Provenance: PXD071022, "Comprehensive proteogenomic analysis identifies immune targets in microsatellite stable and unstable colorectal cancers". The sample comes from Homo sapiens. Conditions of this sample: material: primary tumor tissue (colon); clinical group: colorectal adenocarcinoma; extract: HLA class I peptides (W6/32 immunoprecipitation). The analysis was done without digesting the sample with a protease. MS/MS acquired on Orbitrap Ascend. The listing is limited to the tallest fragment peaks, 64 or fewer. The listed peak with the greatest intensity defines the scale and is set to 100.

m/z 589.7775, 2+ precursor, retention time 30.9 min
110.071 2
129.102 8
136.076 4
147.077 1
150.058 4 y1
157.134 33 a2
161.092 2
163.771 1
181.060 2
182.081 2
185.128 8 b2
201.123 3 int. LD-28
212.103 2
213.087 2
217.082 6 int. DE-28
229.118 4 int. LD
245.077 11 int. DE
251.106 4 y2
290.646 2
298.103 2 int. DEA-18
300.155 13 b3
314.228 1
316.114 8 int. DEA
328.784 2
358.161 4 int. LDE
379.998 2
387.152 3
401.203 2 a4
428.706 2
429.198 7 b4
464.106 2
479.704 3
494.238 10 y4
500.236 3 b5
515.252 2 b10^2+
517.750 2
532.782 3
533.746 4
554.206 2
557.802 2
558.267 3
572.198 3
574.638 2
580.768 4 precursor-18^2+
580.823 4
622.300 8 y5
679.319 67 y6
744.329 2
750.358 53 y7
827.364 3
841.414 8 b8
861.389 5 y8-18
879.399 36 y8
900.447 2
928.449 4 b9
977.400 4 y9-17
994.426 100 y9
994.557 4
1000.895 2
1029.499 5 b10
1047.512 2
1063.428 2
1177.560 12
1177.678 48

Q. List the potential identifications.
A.
  ALDEAGQRSTM	99%

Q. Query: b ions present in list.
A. b2, b3, b4, b5, b8, b9 and b10.

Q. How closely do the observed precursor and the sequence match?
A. The calculated m/z equals 589.7771; accordingly, the error equals +0.6 ppm.